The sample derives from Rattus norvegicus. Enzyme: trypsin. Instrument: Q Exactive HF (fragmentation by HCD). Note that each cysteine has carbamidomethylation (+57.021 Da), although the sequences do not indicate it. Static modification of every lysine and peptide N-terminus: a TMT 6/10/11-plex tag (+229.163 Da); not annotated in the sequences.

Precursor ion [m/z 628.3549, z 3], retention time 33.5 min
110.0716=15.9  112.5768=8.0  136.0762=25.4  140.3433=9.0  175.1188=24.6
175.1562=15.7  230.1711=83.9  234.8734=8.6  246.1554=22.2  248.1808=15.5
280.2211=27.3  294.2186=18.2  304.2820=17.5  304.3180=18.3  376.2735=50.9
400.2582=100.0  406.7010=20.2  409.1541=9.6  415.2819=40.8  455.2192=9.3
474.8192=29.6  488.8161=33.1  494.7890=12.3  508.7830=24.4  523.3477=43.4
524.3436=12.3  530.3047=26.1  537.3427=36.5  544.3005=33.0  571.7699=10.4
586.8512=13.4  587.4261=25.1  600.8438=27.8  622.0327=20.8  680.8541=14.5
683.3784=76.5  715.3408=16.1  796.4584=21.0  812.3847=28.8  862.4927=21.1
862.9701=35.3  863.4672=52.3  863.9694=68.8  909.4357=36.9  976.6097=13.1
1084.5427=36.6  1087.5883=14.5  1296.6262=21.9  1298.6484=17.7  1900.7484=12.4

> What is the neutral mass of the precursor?
Mass (neutral) 1882.043 Da, computed as (m/z − 1.00728) × 3.

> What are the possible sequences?
* KPDGCAICFK	confident

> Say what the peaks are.
400.2582 is b3^2+ | 230.1711 is cleaved tag | 683.3784 is y3 | 376.2735 is y1 | 523.3477 is y2 | 1084.5427 is y7 | 544.3005 is b6^2+ | 600.8438 is b7^2+ | 587.4261 is b1 | 508.7830 is b5^2+ | 1296.6262 is y9 | 796.4584 is y4 | 294.2186 is b1^2+ | 680.8541 is b8^2+ | 1087.5883 is b6

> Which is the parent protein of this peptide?
Angel homolog 2 (Angel2, F1LT13), residues 250 to 259.